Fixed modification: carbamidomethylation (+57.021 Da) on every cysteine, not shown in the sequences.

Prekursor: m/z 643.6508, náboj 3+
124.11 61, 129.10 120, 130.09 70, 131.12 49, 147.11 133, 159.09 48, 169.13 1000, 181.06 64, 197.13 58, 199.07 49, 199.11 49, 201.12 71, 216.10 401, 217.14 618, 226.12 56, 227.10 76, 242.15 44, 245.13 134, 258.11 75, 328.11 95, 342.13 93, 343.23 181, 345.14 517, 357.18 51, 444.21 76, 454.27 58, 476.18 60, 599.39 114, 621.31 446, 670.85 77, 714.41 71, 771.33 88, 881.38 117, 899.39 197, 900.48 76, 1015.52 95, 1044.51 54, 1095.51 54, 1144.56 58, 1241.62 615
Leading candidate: LMSQEVPEDWDKQPVK
Match probability: 0.99
Mods: none
Monoisotopic mass: 1927.9350 Da
Error: -2.3 ppm
Intensity explained: 85%
Backbone bonds with an ion: 9 of 15
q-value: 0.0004
Protein: Protein disulfide-isomerase (P4hb, P09103)
Protein positions: 357-372
Precursor neutral mass: 1927.931 Da
Termini: one end was not made by the enzyme
Residues the ladder does not order: L1-M2, S3-E5, D9-W10, K12-Q13, P14-V15
Peaks accounted for: 129.10 y1-H2O, 130.09 y1-NH3, 147.11 y1, 159.09 immonium W, 169.13 int(VP-CO), 197.13 int(VP), 199.11 int(PE-CO), 216.10 int(SQ), 217.14 a2, 226.12 int(QP), 227.10 int(PE), 245.13 b2, 258.11 int(QE), 342.13 int(PED), 343.23 y3, 345.14 int(SQE), 357.18 int(QEV), 444.21 int(SQEV), 454.27 y4-NH3, 476.18 int(MSQE), 599.39 y5, 621.31 y10++, 670.85 y11++, 714.41 y6, 771.33 int(PEDWDK), 1015.52 y8, 1144.56 y9, 1241.62 y10

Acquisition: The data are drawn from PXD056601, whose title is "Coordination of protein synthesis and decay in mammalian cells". The sample analysed here came from Mus musculus. The protein sample was treated with trypsin for digestion. Instrument: Orbitrap Exploris 480; fragmentation: HCD.